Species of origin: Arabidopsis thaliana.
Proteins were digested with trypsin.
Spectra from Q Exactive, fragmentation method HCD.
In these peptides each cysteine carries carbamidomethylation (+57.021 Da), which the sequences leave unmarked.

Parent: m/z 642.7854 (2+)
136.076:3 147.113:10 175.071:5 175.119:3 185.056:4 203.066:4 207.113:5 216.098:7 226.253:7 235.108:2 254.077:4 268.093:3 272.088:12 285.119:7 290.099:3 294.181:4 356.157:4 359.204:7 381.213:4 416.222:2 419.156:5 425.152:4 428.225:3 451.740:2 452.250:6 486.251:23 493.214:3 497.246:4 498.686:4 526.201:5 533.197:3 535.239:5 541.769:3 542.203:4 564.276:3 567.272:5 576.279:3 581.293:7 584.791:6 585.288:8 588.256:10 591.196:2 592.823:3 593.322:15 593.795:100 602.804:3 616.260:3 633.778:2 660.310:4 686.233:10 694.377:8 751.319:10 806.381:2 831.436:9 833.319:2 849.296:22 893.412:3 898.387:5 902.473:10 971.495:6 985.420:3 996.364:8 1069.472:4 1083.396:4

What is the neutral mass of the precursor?
That works out to 1283.556 Da: (m/z − 1.00728) × 2.

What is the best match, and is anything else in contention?
SQS[+79.9663]AHIEASFK
Posterior probability: 99%
Close rivals: none close

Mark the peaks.
147.113  y1+
207.113  int SF-CO
216.098  b2+
235.108  int SF
285.119  b3-H3PO4+
294.181  y2+
356.157  b4-H3PO4+
381.213  y3+
416.222  y7++
451.740  y8++
452.250  y4+
486.251  y9-H3PO4++
493.214  b5-H3PO4+
535.239  y9++
581.293  y5+
591.196  b5+
593.795  precursor-H3PO4++
633.778  precursor-H2O++
694.377  y6+
806.381  b8-H3PO4+
831.436  y7+
833.319  b7+
893.412  b9-H3PO4+
902.473  y8+
971.495  y9-H3PO4+
1069.472  y9+

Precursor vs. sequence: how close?
The calculated value is m/z 642.7846, and the resulting error is +1.2 ppm.

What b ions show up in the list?
b2, b5 and b7.